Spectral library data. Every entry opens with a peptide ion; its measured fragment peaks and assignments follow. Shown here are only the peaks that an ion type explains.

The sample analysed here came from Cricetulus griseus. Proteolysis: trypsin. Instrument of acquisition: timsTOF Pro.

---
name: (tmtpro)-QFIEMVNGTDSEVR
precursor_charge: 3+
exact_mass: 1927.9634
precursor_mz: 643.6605
mass: [120.082, 580.341, 822.471, 877.403, 433.273, 158.095, 763.355, 490.260, 693.426, 175.120, 860.365, 552.352, 794.470, 1090.492]
I: [100, 86, 76, 63, 58, 45, 39, 26, 22, 21, 20, 13, 11, 9]
ion: ["imm. F", "b2", "b4", "y8", "b1", "y1-NH3", "y7", "y4", "b3", "y1", "y8-NH3", "a2", "a4", "y10-NH3"]
Estimated confidence: 99%